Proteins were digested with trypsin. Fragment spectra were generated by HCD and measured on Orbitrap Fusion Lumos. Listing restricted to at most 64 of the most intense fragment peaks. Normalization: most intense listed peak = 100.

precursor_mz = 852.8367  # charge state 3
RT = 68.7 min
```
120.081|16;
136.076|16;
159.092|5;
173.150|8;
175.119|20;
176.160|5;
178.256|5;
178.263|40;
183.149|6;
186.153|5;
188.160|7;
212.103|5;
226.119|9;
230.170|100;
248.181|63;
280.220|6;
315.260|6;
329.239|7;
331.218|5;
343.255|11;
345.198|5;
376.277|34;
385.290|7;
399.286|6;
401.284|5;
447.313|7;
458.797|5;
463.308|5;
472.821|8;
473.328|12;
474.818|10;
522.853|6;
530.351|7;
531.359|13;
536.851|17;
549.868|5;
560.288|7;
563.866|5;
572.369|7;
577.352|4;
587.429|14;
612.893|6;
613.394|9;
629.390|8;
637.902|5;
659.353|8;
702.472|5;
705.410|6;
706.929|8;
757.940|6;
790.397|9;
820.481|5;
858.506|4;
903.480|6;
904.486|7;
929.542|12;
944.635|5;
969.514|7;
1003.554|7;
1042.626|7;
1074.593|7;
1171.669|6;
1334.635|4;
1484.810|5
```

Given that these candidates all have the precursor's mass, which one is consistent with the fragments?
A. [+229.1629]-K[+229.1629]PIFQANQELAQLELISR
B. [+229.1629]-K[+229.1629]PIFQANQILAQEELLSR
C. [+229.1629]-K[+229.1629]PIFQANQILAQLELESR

Which one? A, [+229.1629]-K[+229.1629]PIFQANQELAQLELISR.

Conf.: high
Peak annotations:
230.170: tag ion
175.119: y1
536.851: b5++
120.081: imm(F)
587.429: b1
929.542: y8
472.821: b4++
629.390: b7++
1042.626: y9
572.369: b6++
1171.669: y10
399.286: b3++
757.940: b9++
1484.810: y13
944.635: b4
858.506: y7